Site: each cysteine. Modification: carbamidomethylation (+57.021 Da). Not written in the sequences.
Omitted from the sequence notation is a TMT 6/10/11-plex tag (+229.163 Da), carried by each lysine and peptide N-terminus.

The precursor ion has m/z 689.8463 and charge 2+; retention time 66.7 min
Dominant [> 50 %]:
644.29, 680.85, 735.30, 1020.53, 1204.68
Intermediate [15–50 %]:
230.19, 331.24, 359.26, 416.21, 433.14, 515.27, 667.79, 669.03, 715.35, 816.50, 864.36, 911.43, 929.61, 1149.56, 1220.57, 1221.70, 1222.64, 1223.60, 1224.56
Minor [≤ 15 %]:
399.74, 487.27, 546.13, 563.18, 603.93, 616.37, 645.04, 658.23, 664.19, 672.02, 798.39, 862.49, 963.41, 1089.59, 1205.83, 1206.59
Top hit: EGVEATLCDR
Probability correct: 0.99
Mods: only the fixed ones
Formula: C53[13C]4H96N15[15N]O21S
Calculated mass: 1377.6761 Da
Error: +1.4 ppm
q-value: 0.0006
Protein: Phosphoglucomutase (PAPYR_2084, A0ABQ8UQT0)
Residues: 190-199
Protein's organism: Paratrimastix pyriformis
Cleavage: one end was not made by the enzyme
Order not fixed by the main ion series: none
What each peak is: 331.24 is a1; 359.26 is b1; 416.21 is b2; 433.14 is y3-NH3 or y7^2+; 487.27 is a3; 515.27 is b3; 546.13 is y4-NH3; 563.18 is y4; 616.37 is a4; 644.29 is b4; 664.19 is y5; 680.85 is precursor-H2O^2+; 715.35 is b5; 735.30 is y6; 798.39 is b6-H2O; 816.50 is b6; 864.36 is y7; 911.43 is b7-H2O; 929.61 is b7; 963.41 is y8; 1020.53 is y9; 1089.59 is b8; 1204.68 is b9; 1205.83 is b9 iso1

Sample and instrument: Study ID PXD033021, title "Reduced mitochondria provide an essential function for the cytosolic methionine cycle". Sample organism: Paratrimastix pyriformis. Protease used: trypsin. Recorded with CID fragmentation (instrument: Orbitrap Fusion). Low-resolution MS/MS; allow 0.5 m/z on fragment masses.